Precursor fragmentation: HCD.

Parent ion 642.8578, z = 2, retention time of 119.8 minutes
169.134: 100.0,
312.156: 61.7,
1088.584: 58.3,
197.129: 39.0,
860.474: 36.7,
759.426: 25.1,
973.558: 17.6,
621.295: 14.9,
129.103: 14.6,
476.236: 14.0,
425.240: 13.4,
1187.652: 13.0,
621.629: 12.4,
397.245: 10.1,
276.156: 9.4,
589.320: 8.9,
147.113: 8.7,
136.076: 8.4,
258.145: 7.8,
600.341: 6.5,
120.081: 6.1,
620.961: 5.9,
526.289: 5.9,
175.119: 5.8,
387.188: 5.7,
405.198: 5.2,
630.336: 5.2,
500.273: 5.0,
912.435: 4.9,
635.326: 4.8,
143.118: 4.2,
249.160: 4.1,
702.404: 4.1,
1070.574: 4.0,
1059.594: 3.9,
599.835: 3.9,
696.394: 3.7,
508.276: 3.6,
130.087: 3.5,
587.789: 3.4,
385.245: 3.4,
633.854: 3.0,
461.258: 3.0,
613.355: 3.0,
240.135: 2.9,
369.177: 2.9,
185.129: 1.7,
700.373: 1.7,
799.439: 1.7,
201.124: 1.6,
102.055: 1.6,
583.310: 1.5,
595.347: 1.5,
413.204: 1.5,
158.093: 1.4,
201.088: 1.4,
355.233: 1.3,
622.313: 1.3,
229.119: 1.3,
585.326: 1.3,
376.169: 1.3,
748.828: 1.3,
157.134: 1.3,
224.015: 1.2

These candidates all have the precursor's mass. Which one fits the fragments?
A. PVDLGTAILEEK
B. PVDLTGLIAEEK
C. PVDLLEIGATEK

Option B.

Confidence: 99%
Fragment assignments:
E immonium 102.055
y1-H2O 129.103
y1-NH3 130.087
y1 147.113
internal-IA-CO 157.134
a2 169.134
internal-IA 185.129
b2 197.129
internal-AE 201.088
internal-DL-CO 201.124
internal-DL 229.119
y2-H2O 258.145
y2 276.156
b3 312.156
internal-GLIA 355.233
internal-LTGL 385.245
y3-H2O 387.188
a4 397.245
y3 405.198
b4 425.240
y4 476.236
b5-H2O 508.276
b5 526.289
b6 583.310
y11-H2O(2+) 585.326
y5 589.320
p-H2O(2+) 633.854
b7 696.394
y6 702.404
y7 759.426
y8 860.474
y9 973.558
y10-H2O 1070.574
y10 1088.584
y11 1187.652